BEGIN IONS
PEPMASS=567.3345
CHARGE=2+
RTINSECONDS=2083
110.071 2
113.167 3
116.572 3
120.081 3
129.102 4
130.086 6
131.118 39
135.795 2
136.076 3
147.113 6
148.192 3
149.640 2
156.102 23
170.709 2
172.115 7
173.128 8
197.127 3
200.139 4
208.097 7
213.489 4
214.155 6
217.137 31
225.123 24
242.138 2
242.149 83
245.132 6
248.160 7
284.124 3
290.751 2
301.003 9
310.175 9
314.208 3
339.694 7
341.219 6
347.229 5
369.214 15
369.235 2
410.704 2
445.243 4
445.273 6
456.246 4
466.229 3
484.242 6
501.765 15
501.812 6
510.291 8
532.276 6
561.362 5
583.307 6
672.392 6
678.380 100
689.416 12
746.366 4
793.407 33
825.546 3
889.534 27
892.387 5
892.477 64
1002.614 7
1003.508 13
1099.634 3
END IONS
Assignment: MLK(+72.02)QTLVTK
Probability correct: 90%
Mods: lactylation on K3
Chemical formula: C50H92N12O15S
Monoisotopic mass: 1132.6526 Da
Precursor mass error: +1.6 ppm
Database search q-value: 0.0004
Order not fixed by the main ion series: T5-L6
Peak annotations: {"147.11": "y1", "248.16": "y2", "347.23": "y3", "561.36": "y5", "689.42": "y6", "889.53": "y7", "445.27": "y7 2+", "1002.61": "y8", "501.81": "y8 2+", "245.13": "b2", "445.24": "b3", "129.10": "y1-H2O", "130.09": "y1-NH3", "672.39": "y6-NH3", "217.14": "a2"}

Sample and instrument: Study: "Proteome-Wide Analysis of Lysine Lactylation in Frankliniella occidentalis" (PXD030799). Sample species: Frankliniella sp. BIOUG14947-G11. Recorded for this sample: material: whole insect; extract: anti-lactyllysine immunoaffinity enrichment. Digestion enzyme: trypsin. Precursors were fragmented using HCD; instrument: Q Exactive HF.